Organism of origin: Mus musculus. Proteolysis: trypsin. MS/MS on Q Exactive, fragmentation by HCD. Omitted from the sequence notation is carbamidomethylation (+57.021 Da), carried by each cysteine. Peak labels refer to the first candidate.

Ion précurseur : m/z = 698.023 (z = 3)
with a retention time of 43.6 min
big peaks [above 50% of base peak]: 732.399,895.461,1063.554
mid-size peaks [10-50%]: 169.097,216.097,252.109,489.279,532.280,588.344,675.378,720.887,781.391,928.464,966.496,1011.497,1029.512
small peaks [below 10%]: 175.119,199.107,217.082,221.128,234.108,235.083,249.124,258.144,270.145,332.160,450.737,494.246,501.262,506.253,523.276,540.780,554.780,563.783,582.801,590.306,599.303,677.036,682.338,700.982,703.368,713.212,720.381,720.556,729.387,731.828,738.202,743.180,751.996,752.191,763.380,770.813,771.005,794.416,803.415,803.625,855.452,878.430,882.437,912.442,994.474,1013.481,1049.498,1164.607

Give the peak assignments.
175.119 = y1 +R, 489.279 = y4 +TNV, 588.344 = y5 +V, 675.378 = y6 +S, 732.399 = y7 +G, 895.461 = y8 +Y, 966.496 = y9 +A, 1063.554 = y10 +P, 532.280 = y10++, 1164.607 = y11 +T, 582.801 = y11++, 252.109 = b2 +NH, 494.246 = b3 +K(gg), 781.391 = b6 +TSV, 928.464 = b7 +F, 1029.512 = b8 +T, 563.783 = b9++ +P, 599.303 = b10++ +A, 878.430 = y8-NH3, 523.276 = y10-H2O++, 235.083 = b2-NH3, 763.380 = b6-H2O, 1011.497 = b8-H2O, 506.253 = b8-H2O++, 554.780 = b9-H2O++, 590.306 = b10-H2O++, 169.097 = internal-PA, 199.107 = internal-TP, 216.097 = internal-TN, 221.128 = internal-FT-CO, 249.124 = internal-FT, 270.145 = internal-TPA, 332.160 = internal-PAY

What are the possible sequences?
NHK(gg)TSVFTPAYGSVTNVR
Probability correct: 99%
Competing matches: none in contention

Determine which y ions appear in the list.
y1, y4, y5, y6, y7, y8, y9, y10 and y11.

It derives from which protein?
Ras association domain-containing protein 2 (Rassf2, Q8BMS9), residues 177 to 194; it is shared, with other genes numbering 1.

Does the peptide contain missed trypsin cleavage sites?
No site was missed.

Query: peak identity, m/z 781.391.
m/z 781.391, ion b6, the first 6 residues (NHKTSV), charge 1+.